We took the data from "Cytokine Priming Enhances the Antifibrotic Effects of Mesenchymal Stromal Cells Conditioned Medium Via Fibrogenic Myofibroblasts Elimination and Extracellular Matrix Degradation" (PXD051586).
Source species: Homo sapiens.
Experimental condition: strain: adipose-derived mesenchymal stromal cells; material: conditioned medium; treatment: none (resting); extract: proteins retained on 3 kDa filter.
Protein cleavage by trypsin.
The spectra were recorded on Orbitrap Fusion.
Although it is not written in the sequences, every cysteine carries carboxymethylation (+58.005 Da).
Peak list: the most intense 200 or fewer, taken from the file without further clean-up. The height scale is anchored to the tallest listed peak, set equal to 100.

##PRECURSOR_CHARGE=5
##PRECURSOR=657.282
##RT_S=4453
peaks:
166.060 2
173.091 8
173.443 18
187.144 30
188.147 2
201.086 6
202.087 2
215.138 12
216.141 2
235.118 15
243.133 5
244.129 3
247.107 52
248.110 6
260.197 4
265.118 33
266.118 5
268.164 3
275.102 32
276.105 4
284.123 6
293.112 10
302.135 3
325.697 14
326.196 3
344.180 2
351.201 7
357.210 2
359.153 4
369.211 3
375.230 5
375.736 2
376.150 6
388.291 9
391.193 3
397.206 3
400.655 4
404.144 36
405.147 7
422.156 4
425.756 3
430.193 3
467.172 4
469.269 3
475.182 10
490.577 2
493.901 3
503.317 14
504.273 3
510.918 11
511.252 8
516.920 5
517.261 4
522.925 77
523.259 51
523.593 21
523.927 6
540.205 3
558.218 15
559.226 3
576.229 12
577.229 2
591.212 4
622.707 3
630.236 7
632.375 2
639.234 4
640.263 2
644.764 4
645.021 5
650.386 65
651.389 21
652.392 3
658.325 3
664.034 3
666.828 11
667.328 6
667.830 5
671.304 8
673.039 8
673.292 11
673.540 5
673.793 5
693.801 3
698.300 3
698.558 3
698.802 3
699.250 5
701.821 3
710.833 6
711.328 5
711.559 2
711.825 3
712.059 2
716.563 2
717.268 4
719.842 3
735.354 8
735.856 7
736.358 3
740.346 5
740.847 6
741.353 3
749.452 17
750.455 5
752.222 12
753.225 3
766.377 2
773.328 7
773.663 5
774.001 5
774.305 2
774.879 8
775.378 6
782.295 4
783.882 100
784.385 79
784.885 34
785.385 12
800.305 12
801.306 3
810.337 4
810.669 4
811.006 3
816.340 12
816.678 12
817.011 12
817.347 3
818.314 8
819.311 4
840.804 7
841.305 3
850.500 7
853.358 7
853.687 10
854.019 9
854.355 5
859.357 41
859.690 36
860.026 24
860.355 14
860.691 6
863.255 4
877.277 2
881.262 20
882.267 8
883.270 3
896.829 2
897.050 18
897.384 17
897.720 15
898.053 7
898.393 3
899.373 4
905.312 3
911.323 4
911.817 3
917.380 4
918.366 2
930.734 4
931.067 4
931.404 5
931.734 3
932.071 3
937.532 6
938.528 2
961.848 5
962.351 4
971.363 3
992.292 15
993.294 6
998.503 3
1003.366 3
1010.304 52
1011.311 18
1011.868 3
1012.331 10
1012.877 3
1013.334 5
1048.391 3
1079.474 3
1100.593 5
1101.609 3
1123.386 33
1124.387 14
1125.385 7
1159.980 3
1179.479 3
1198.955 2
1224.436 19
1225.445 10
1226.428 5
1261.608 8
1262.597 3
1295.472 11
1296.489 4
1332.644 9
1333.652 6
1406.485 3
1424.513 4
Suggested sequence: EYEATLEECCAKDDPHACYSTVFDKLK
Confidence: high, 99%
Elemental formula: C140H208N32O53S3 | Matched intensity: 62% | Source protein: Albumin (ALB, P02769) | Position in protein: 375-401 | Species: Bos taurus | Neutral mass: 3281.374 Da
Fragment annotation: 173.091: internal-AT, 187.144: internal-TL-CO, 188.147: internal-TL-CO isotope, 201.086: internal-EA, 215.138: internal-TL, 216.141: internal-TL isotope, 235.118: internal-PH, 243.133: internal-LE, 244.129: internal-KD, 260.197: y2, 265.118: a2, 275.102: b2-H2O, 276.105: b2-H2O isotope, 284.123: internal-EAT-H2O, 293.112: b2, 302.135: internal-EAT, 325.697: y5++, 326.196: y5++ isotope, 344.180: internal-TLE, 357.210: internal-DKL, 359.153: internal-KDD, 375.230: y6++, 375.736: y6++ isotope, 388.291: y3, 391.193: internal-FDK, 404.144: b3-H2O, 405.147: b3-H2O isotope, 422.156: b3, 425.756: y7++, 430.193: internal-AKDD, 467.172: internal-PHAC, 469.269: y8++, 475.182: b4-H2O, 490.577: y12+++, 503.317: y4, 522.925: y13+++, 523.259: y13+++ isotope, 523.593: y13+++ 2nd isotope, 523.927: y13+++ 3rd isotope, 576.229: b5-H2O, 577.229: b5-H2O isotope, 630.236: internal-PHACY, 632.375: y5-H2O, 650.386: y5, 651.389: y5 isotope, 652.392: y5 2nd isotope, 666.828: y11++, 667.328: y11++ isotope, 667.830: y11++ 2nd isotope, 717.268: internal-PHACYS, 735.354: y12++, 735.856: y12++ isotope, 736.358: y12++ 2nd isotope, 749.452: y6, 750.455: y6 isotope, 773.328: y19+++, 773.663: y19+++ isotope, 774.001: y19+++ 2nd isotope, 774.879: y13-H2O++, 775.378: y13-H2O++ isotope, 783.882: y13++, 784.385: y13++ isotope, 784.885: y13++ 2nd isotope, 785.385: y13++ 3rd isotope, 816.340: y20+++, 816.678: y20+++ isotope, 817.011: y20+++ 2nd isotope, 817.347: y20+++ 3rd isotope, 850.500: y7, 859.357: y21+++, 859.690: y21+++ isotope, 860.026: y21+++ 2nd isotope, 860.355: y21+++ 3rd isotope, 897.050: y22+++, 897.384: y22+++ isotope, 897.720: y22+++ 2nd isotope, 898.053: y22+++ 3rd isotope, 930.734: y23+++, 931.067: y23+++ isotope, 931.404: y23+++ 2nd isotope, 931.734: y23+++ 3rd isotope, 937.532: y8, 938.528: y8 isotope, 1100.593: y9, 1261.608: y10, 1332.644: y11, 1333.652: y11 isotope